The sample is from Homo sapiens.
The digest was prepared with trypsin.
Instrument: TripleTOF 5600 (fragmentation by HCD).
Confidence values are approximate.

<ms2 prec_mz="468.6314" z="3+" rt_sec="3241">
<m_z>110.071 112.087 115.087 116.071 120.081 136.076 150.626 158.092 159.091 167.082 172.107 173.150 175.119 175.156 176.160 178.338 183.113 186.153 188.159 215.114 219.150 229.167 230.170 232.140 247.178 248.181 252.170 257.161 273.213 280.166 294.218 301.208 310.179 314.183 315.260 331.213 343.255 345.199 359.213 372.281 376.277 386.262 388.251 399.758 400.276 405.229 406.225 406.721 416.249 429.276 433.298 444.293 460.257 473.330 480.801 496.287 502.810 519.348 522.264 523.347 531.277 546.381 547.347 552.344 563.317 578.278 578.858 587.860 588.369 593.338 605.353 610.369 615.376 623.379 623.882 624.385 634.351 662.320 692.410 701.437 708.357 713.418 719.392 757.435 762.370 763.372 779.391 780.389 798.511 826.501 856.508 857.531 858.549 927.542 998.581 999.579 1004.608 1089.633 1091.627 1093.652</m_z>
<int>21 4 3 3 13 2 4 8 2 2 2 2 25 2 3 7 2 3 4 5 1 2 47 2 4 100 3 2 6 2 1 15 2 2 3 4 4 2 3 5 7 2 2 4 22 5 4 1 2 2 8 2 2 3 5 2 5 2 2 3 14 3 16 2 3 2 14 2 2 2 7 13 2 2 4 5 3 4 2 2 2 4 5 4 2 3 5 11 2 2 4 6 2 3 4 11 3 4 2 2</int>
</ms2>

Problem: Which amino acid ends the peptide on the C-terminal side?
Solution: Arginine (R)

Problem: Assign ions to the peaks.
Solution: 112.087 = R-NH3 immonium | 120.081 = F immonium | 158.092 = y1-NH3 | 175.119 = y1 | 215.114 = y2-NH3 | 230.170 = whole tag | 232.140 = y2 | 273.213 = a1 | 301.208 = b1 | 372.281 = a2 | 400.276 = b2 | 429.276 = y8(2+) | 444.293 = b6(2+) | 502.810 = y9(2+) | 519.348 = a3 | 547.347 = b3 | 552.344 = y10(2+) | 615.376 = b10(2+) | 701.437 = y7 | 857.531 = y8 | 1004.608 = y9

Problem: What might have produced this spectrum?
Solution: [+229.1629]-AVFRAITIAGR
Chance of being right: 90%

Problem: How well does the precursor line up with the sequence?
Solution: theoretical_mz=468.6277; error=+8.0 ppm.